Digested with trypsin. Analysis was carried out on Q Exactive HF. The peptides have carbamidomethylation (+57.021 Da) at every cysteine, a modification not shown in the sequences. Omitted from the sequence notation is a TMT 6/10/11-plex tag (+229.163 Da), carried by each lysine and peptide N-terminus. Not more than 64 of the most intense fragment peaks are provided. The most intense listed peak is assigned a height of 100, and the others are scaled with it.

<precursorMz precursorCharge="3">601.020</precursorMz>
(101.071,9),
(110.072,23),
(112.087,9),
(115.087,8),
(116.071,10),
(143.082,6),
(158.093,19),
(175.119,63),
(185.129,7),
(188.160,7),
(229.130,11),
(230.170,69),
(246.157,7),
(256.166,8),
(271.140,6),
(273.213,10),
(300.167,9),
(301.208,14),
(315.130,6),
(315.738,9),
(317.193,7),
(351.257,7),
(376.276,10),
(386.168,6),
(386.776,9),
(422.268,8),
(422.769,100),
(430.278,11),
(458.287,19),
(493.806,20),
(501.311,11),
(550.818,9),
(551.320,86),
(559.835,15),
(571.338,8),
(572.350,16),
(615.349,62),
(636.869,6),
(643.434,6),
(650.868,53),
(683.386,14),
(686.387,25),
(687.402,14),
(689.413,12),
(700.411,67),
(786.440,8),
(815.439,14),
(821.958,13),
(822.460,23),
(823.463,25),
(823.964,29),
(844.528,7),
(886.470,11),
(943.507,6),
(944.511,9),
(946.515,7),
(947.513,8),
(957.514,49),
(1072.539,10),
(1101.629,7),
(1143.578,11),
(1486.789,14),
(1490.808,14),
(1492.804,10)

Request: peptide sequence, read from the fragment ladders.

Precursor record: m/z 601.020 | charge 3+ | neutral mass 1800.038 Da.

y series | from C-terminus | start H2O + H+ (19.018):
y1 175.119: +156.101 = R
y2 246.157: +71.038 = A
y3 317.193: +71.036 = A
y4 430.278: +113.085 = L/I
y5 501.311: +71.033 = A
y6 572.350: +71.039 = A
y7 700.411: +128.061 = Q
y8 815.439: +115.028 = D
y9 886.470: +71.031 = A
y10 957.514: +71.044 = A
y11 1072.539: +115.025 = D
y12 1143.578: +71.039 = A
MH+ minus the last y ion: 657.47 = a gap (could be A + K(+229.16), after taking off the terminal +229.16, in either order)

b series, read from the N-terminus, beginning at a proton (1.007):
b1 301.208: +300.201 = A with the terminal +229.16
b? 844.528: +543.320 = a gap (could be K(+229.16) + W, in either order)
b? 1101.629: +257.101 = a gap (could be A + W, or C(+57.02) + P, or E + Q, in either order)

Given the precursor mass, the b ion at 301.208 and the y ion at 1143.578 break bonds that are 357.27 apart: K(+229.16)

The spectrum matches AKADAADQAALAAR, whose calculated mass is 1800.026 Da. Caveat: nothing in these steps tells L from I.

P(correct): 99%
Peak annotations: {"175.119": "y1+", "246.157": "y2+", "317.193": "y3+", "430.278": "y4+", "501.311": "y5+", "572.350": "y6+", "700.411": "y7+", "815.439": "y8+", "886.470": "y9+", "957.514": "y10+", "1072.539": "y11+", "1143.578": "y12+", "301.208": "b1+", "844.528": "b4+", "422.769": "b4++", "458.287": "b5++", "493.806": "b6++", "1101.629": "b7+", "551.320": "b7++", "615.349": "b8++", "650.868": "b9++", "686.387": "b10++", "158.093": "y1-NH3+", "229.130": "y2-NH3+", "300.167": "y3-NH3+", "683.386": "y7-NH3+", "273.213": "a1+", "115.087": "internal-AA-CO", "143.082": "internal-AA", "185.129": "internal-AL", "256.166": "internal-AAL", "271.140": "internal-QAA", "315.130": "internal-ADQ", "386.168": "internal-AADQ", "101.071": "imm Q", "112.087": "imm R-NH3", "230.170": "cleaved tag"}